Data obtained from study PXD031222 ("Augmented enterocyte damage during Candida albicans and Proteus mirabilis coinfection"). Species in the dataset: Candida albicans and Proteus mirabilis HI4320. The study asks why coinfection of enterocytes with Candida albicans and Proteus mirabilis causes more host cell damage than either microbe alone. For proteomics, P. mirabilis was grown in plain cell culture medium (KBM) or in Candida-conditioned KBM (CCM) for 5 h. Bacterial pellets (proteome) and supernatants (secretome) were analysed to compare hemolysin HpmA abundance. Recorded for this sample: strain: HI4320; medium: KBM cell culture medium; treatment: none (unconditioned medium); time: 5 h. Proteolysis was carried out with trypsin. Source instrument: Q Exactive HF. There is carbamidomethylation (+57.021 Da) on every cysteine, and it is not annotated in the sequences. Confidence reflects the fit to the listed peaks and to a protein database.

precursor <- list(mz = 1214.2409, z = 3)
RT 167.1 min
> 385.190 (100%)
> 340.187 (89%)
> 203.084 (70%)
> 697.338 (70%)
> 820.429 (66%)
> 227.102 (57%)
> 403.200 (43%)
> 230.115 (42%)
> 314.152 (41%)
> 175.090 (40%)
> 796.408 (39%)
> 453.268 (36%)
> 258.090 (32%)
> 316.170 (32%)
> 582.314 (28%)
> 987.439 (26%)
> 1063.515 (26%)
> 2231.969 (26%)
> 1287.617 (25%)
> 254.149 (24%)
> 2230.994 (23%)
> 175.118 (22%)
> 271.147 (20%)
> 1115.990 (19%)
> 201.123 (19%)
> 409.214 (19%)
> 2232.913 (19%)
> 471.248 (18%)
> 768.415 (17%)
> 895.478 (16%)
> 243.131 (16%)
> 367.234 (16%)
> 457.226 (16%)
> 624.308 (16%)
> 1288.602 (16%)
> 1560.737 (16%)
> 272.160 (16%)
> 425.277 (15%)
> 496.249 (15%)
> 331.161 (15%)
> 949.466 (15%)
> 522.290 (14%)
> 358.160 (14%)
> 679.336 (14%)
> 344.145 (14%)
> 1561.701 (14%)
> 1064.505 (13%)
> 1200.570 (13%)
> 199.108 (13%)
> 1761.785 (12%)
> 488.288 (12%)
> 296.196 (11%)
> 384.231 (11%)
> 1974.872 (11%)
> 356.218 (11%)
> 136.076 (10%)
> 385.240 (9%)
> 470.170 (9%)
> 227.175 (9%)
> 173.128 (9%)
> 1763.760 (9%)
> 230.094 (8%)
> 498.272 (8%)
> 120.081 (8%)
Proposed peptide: MALSLPELLEDVVPCPN[Deamidated]SNCISHNEPVQSSFR
Confidence: 0.80
Alternative assignments: MALSLPELLEDVVPCPNSN[Deamidated]CISHNEPVQSSFR (0.15)
Same sequence; the site is what is uncertain.
Protein's organism: Proteus mirabilis
Peak assignments, taking the likeliest candidate: y1 175.118, y3 409.214, y4 496.249, y5 624.308, y7 820.429, y8 949.466, y9 1063.515, y10 1200.570, y11 1287.617, y13 1560.737, y15 1761.785, y17^2 987.439, y19^2 1115.990, b2 203.084, b3 316.170, b4 403.200, b4-H2O 385.190, b5-H2O 498.272, a2 175.090, int LS-CO 173.128, int PE-CO 199.108, int LS 201.123, int PE 227.102, int LL 227.175, int PC-CO 230.094, int ALS-H2O 254.149, int PC 258.090, int ALS 272.160, int VVP 296.196, int LPE 340.187, int EDV 344.145, int ELL 356.218, int LED 358.160, int LPEL 453.268, int LEDV 457.226, int PCPN[Deamidated] 470.170, int PELLE 582.314, int PELLED 697.338, imm. F 120.081